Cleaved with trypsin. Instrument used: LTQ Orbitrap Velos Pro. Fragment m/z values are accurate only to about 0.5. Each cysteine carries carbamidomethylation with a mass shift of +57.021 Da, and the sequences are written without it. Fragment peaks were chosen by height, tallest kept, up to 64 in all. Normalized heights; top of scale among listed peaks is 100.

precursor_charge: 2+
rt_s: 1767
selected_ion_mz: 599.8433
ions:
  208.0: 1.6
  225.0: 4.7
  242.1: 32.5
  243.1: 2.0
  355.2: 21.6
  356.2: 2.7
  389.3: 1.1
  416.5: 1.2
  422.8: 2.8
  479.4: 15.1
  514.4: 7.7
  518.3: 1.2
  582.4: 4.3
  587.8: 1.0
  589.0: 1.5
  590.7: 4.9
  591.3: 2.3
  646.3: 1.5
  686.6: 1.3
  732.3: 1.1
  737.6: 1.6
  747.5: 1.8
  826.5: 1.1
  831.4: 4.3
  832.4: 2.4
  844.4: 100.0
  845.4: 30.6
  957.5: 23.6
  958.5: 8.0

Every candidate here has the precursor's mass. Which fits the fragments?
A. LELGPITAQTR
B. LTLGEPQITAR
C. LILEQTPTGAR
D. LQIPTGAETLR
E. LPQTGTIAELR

Pick D, LQIPTGAETLR. b and y ions matched: 2 for A, 1 for B, 0 for C, 11 for D and 0 for E.

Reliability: 0.99
Interpreted peaks:
- 389.3: y3
- 844.4: y8
- 422.8: y8++
- 957.5: y9
- 479.4: y9++
- 242.1: b2
- 355.2: b3
- 225.0: b2-NH3
- 582.4: a6
- 356.2: b3 M+1
- 845.4: y8 M+1
- 958.5: y9 M+1